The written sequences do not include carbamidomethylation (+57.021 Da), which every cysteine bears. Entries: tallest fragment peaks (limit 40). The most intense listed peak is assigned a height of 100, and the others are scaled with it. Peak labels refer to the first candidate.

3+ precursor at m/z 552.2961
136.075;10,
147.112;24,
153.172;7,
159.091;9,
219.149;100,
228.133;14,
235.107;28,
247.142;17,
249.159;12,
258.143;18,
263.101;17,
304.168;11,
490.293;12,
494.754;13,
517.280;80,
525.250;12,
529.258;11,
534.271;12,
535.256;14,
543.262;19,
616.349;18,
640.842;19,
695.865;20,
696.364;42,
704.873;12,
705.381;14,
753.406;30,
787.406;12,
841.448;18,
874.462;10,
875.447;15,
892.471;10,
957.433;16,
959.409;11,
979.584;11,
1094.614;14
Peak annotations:
* 147.112 = y1
* 517.280 = y4
* 616.349 = y5
* 753.406 = y6
* 979.584 = y8
* 490.293 = y8²⁺
* 1094.614 = y9
* 640.842 = y10²⁺
* 704.873 = y11²⁺
* 247.142 = b2
* 695.865 = y11-H2O²⁺
* 696.364 = y11-NH3²⁺
* 543.262 = b4-H2O
* 219.149 = a2
* 228.133 = int VQ
* 159.091 = imm(W)
* 705.381 = y11²⁺ iso1
Possible sequences:
1. FVQWDLLHVPCLK, confident
Monoisotopic mass: 1653.8701 Da | Mass error: -2.2 ppm | Explained intensity: 64% | Protein match: Mannose-P-dolichol utilization defect 1 protein (MPDU1, O75352) | Species: Homo sapiens | Precursor neutral mass: 1653.866 Da | Cleavage: one end was not made by the enzyme | Residues the ladder does not order: F1-V2, P10-L12

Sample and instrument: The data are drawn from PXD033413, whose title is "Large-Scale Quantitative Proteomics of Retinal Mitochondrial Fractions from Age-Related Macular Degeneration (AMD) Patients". Sample origin: Homo sapiens. RPE pellets freeze/thawed, differential centrifugation to organelle-enriched fraction; surfactant cocktail extraction, precipitation, on-pellet tryptic digestion; nano-LC (65 cm C18, 180 min) Orbitrap Fusion Lumos DDA, HCD, 240k MS1 (IonStar label-free). The sample: material: retinal pigment epithelium, organelle-enriched fraction; clinical group: no AMD (Minnesota Grading System stage 1). Cleaved with trypsin. Instrument = Orbitrap Fusion Lumos.